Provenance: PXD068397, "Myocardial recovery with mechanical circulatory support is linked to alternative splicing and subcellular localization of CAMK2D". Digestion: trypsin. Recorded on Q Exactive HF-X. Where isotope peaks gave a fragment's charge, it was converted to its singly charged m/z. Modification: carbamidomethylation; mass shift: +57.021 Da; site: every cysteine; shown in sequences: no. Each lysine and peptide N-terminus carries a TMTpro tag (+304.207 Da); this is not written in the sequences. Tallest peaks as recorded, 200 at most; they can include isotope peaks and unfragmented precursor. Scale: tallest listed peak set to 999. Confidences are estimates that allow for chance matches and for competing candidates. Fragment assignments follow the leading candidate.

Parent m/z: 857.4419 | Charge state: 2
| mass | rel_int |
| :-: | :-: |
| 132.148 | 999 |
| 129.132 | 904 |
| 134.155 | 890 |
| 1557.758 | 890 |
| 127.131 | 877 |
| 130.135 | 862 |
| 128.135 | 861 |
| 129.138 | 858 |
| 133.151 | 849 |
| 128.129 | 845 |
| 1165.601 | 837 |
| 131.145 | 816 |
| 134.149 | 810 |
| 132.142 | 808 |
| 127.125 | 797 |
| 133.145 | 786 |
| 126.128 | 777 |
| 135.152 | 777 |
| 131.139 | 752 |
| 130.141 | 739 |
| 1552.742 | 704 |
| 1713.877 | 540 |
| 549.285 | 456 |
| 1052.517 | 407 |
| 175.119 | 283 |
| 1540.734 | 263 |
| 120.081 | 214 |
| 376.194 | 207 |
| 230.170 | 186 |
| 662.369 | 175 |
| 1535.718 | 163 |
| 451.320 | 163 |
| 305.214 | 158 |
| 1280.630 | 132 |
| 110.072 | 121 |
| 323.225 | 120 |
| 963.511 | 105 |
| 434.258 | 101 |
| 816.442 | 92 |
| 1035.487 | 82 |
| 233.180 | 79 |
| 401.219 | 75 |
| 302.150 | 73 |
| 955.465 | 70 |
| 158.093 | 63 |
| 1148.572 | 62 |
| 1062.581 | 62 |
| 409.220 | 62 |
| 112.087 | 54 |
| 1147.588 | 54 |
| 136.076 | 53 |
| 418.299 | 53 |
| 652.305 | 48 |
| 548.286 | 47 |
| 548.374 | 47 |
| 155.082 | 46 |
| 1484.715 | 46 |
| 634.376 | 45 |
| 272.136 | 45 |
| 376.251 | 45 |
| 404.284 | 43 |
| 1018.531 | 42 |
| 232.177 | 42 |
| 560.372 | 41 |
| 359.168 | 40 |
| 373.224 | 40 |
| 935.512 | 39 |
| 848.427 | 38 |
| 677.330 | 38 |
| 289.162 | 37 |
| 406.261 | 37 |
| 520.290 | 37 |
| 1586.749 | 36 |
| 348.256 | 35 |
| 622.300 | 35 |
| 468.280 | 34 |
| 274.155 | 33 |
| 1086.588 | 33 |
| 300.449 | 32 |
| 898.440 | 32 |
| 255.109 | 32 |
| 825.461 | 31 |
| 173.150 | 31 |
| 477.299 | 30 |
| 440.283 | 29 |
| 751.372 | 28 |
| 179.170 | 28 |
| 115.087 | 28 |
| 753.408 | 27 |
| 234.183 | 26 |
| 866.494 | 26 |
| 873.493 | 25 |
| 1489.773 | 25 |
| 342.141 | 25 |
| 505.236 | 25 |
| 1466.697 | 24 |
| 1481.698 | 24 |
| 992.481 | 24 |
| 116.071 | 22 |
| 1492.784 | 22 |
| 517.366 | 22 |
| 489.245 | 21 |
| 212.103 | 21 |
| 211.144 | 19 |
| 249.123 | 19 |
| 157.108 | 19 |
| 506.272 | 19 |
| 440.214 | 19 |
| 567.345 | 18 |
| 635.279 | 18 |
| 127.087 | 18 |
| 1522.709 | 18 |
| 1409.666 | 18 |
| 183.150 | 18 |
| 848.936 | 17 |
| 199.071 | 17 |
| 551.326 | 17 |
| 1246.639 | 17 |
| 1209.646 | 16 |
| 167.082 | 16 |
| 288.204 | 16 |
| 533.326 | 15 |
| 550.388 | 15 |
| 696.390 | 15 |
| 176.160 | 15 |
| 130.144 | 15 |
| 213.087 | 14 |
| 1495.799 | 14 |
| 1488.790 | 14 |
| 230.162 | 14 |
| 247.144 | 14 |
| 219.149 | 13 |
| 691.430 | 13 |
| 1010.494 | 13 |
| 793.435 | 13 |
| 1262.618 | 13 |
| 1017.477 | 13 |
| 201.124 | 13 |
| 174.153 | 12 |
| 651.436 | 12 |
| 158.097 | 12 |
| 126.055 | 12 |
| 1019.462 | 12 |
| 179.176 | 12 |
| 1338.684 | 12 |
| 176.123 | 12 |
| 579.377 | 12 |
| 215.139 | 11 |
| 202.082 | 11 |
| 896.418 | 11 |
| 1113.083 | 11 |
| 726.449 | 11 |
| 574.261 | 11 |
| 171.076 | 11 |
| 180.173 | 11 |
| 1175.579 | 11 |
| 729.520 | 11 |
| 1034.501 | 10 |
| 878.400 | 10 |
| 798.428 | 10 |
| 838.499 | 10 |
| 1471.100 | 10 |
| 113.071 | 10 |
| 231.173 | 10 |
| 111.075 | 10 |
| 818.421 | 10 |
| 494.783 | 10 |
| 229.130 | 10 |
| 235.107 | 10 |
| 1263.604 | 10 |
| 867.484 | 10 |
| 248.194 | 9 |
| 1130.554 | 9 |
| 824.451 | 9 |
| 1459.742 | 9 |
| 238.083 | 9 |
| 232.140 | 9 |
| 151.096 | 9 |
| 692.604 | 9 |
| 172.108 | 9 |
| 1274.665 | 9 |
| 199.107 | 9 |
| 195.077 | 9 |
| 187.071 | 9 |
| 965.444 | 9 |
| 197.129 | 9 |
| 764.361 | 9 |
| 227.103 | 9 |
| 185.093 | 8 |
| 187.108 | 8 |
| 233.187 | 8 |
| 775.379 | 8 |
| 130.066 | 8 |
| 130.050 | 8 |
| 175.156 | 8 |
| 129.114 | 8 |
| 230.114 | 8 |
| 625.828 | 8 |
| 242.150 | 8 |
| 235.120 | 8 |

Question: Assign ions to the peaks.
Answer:
175.119,y1 +R
289.162,y2 +N
376.194,y3 +S
505.236,y4 +E
652.305,y5 +F
751.372,y6 +V
898.440,y7 +F
955.465,y8 +G
1052.517,y9 +P
1165.601,y10 +L
1280.630,y11 +D
434.258,b1 +E
549.285,b2 +D
662.369,b3 +L
816.442,b5 +PG
963.511,b6 +F
1062.581,b7 +V
1209.646,b8 +F
1338.684,b9 +E
157.108,y1-H2O
158.093,y1-NH3
272.136,y2-NH3
359.168,y3-NH3
635.279,y5-NH3
1034.501,y9-H2O
1035.487,y9-NH3
1147.588,y10-H2O
1148.572,y10-NH3
1262.618,y11-H2O
1263.604,y11-NH3
798.428,b5-H2O
406.261,a1
634.376,a3
935.512,a6
1713.877,prec
127.087,internal-PG-CO
155.082,internal-PG
183.150,internal-LP-CO
202.082,internal-SN
211.144,internal-LP
219.149,internal-FV-CO
247.144,internal-FV
302.150,internal-PGF
401.219,internal-PGFV
548.286,internal-PGFVF
677.330,internal-PGFVFE
112.087,R-NH3 immonium
120.081,F immonium
129.114,R immonium
305.214,intact tag
126.128,tag reporter
127.125,tag reporter
127.131,tag reporter
128.129,tag reporter
128.135,tag reporter
129.132,tag reporter
129.138,tag reporter
130.135,tag reporter
130.141,tag reporter
130.144,tag reporter
131.139,tag reporter
131.145,tag reporter
132.142,tag reporter
132.148,tag reporter
133.145,tag reporter
133.151,tag reporter
134.149,tag reporter
134.155,tag reporter
135.152,tag reporter
176.123,y1 13C

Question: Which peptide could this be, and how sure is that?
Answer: EDLPGFVFESNR (almost certain)

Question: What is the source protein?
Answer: E3 ubiquitin-protein ligase HECTD1 (HECTD1, Q9ULT8), residues 783 to 794.

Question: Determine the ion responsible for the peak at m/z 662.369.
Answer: m/z 662.369: b3, the first 3 residues (EDL), charge 1+.